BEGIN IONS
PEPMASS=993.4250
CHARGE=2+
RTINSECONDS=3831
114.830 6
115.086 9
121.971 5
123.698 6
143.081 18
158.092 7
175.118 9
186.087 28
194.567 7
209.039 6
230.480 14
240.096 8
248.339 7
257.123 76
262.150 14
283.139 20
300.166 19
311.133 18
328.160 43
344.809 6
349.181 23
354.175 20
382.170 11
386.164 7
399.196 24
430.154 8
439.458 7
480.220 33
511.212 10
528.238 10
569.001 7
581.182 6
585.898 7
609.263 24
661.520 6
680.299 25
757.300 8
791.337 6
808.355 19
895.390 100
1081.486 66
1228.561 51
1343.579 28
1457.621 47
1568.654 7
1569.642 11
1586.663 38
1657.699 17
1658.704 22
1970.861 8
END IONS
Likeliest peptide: AANAAENDFSVSQAEMSSR with an M+1 precursor (fairly high, 90%)
Modifications: none
Formula: C79H125N25O33S
Monoisotopic mass: 1983.8592 Da
Protein match: ATP-binding cassette sub-family F member 1 (ABCF1, Q8NE71)
Measured neutral mass: 1984.835 Da (M+1 peak)
Order taken from the database: S10-V11
Annotated peaks:
| m/z | ion |
|---|---|
| 175.118 | y1 |
| 262.150 | y2 |
| 349.181 | y3 |
| 480.220 | y4 |
| 609.263 | y5 |
| 680.299 | y6 |
| 808.355 | y7 |
| 895.390 | y8 |
| 1081.486 | y10 |
| 1228.561 | y11 |
| 1343.579 | y12 |
| 1457.621 | y13 |
| 1586.663 | y14 |
| 1657.699 | y15 |
| 143.081 | b2 |
| 257.123 | b3 |
| 328.160 | b4 |
| 399.196 | b5 |
| 528.238 | b6 |
| 757.300 | b8 |
| 158.092 | y1-NH3 |
| 791.337 | y7-NH3 |
| 1568.654 | y14-H2O |
| 1569.642 | y14-NH3 |
| 240.096 | b3-NH3 |
| 311.133 | b4-NH3 |
| 382.170 | b5-NH3 |
| 511.212 | b6-NH3 |
| 115.086 | a2 |
| 300.166 | a4 |
| 186.087 | int. AN |
| 386.164 | int. NAAE |
| 430.154 | int. AEND |
| 1658.704 | y15 13C |

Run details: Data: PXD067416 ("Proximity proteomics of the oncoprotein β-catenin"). Species of origin: Homo sapiens. Sample details: strain: HEK293T; material: cells, streptavidin pull-down of biotinylated proteins; treatment: biotin; dose: 500 µM biotin; time: 3 h biotin labelling; medium: DMEM with 10% fetal bovine serum. Protein digestion was performed with trypsin. Spectra were acquired by HCD fragmentation; the instrument was LTQ Orbitrap Velos.